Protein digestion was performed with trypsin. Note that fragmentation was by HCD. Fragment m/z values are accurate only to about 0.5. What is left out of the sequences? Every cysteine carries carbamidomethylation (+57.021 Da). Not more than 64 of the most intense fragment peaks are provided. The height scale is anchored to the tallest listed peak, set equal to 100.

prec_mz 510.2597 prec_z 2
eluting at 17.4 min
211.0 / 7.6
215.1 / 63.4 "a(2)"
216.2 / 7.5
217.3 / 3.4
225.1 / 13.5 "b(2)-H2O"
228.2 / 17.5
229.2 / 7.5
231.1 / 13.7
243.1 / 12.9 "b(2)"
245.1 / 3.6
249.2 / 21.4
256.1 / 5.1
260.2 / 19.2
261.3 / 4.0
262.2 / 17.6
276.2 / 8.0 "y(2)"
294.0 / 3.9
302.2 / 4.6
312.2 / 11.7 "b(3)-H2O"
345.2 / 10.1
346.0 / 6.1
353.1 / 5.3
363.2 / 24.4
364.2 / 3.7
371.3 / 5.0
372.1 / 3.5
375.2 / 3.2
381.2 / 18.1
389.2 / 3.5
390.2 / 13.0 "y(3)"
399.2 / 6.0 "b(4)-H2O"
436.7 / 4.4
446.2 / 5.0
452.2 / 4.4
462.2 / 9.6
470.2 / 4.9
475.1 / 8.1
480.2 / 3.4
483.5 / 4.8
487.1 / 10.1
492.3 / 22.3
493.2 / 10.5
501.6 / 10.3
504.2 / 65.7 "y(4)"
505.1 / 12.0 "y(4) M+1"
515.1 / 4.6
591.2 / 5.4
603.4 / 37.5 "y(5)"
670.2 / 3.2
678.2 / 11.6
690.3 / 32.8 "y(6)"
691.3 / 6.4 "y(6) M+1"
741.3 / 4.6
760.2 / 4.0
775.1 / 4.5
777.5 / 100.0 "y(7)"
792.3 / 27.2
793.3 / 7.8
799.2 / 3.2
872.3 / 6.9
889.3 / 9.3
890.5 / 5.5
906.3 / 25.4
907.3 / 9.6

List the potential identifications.
1. ELSSVNNTR, probability 99%

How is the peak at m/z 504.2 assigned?
The annotation at m/z 504.2 is y(4), which stands for the last 4 residues (NNTR), charge 1+.

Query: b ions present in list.
b2.